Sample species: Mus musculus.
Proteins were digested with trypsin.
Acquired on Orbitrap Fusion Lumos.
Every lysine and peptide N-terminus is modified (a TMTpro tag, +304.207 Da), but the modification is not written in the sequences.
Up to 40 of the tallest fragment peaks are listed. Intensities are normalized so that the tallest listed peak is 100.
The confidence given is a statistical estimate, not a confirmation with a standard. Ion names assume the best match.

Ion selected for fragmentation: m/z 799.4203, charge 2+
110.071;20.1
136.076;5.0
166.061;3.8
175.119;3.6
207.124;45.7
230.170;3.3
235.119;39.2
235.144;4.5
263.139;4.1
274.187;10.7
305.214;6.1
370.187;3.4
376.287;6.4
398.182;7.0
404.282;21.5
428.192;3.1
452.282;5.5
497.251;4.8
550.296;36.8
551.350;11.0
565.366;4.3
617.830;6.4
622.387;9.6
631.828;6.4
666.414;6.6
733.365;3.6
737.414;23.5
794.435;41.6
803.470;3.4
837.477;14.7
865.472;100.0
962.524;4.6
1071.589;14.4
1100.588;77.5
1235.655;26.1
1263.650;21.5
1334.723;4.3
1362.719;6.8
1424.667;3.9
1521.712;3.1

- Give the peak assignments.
  733.37	y6
404.28	b1
551.35	b2
622.39	b3
737.41	b4
794.44	b5
865.47	b6
962.52	b7
550.30	b8²⁺
631.83	b9²⁺
376.29	a1
837.48	a6
207.12	int PH-CO
235.12	int PH
235.14	int YV-CO
263.14	int YV
398.18	int PHY
497.25	int PHYV
110.07	H immonium
136.08	Y immonium
305.21	cleaved tag

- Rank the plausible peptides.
  * VFADGAPHYVAF (prob. 99%)